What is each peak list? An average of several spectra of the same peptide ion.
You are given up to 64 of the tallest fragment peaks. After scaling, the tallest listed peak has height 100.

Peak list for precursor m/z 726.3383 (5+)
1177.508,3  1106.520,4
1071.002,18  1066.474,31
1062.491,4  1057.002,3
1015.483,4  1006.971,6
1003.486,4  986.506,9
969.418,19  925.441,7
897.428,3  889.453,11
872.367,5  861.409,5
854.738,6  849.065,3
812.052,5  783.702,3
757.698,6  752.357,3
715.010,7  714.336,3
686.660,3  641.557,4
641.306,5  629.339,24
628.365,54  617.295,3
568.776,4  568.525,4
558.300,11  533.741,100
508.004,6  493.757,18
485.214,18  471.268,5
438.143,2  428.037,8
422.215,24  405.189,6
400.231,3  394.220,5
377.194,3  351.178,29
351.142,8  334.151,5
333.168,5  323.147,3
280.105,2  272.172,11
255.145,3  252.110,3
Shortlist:
1. VNHAPANAQEHEAARPSPQHQYQPPY[Phospho]ASAQPR (very likely, 90%)
PTMs: phosphorylation on Y26
Elemental formula: C153H228N51O51P
Matched intensity: 63%
Species: Escherichia coli
Residues whose order the peaks leave open: V1-H3, P5-Q19, P31-R32
Peaks accounted for: 272.17 y2 | 400.23 y3 | 471.27 y4 | 558.30 y5 | 629.34 y6 | 872.37 y7 | 969.42 y8 | 485.21 y8^2 | 1066.47 y9 | 533.74 y9^2 | 351.18 b3 | 422.22 b4 | 1003.49 b19^2 | 715.01 b20^3 | 757.70 b21^3 | 812.05 b22^3 | 854.74 b23^3 | 255.15 y2-NH3 | 1177.51 y10-NH3 | 333.17 b3-H2O | 334.15 b3-NH3 | 405.19 b4-NH3 | 394.22 a4 | 252.11 internal NH | 323.15 internal NHA | 377.19 internal HAPA | 438.14 internal PPY[Phospho]

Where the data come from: The sample derives from Escherichia coli. MS2 fragmentation method: HCD.